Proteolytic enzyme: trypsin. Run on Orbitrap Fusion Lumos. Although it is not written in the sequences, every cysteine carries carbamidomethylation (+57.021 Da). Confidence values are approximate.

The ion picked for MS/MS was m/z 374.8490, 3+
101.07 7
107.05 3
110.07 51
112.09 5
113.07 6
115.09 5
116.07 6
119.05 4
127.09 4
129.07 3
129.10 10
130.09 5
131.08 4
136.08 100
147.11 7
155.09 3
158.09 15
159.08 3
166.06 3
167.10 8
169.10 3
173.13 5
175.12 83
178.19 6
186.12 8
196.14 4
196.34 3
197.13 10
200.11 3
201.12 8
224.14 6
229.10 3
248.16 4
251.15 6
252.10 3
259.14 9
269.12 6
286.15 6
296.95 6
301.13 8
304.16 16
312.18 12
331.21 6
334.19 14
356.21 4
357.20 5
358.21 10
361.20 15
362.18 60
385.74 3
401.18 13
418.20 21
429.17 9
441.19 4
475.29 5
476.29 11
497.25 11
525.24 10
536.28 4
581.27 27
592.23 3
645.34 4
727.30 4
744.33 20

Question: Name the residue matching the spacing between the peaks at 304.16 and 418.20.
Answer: Gap: 114.04 | Match: asparagine (N) | Residue mass: 114.04

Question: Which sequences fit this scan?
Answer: QLHYYNER, very strong

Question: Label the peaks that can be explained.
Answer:
* 101.07 = a1
* 110.07 = imm(H)
* 112.09 = imm(R-NH3)
* 136.08 = imm(Y)
* 158.09 = y1-NH3
* 175.12 = y1
* 224.14 = b2-H2O
* 251.15 = internal LH
* 286.15 = y2-H2O
* 301.13 = internal HY
* 304.16 = y2
* 361.20 = b3-H2O
* 362.18 = b3-NH3
* 401.18 = y3-NH3
* 418.20 = y3
* 441.19 = y6++
* 525.24 = b4-NH3
* 581.27 = y4
* 727.30 = y5-NH3
* 744.33 = y5

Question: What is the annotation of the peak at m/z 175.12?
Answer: The peak at m/z 175.12 comes from y1, that is, the last residue (R), charge 1+.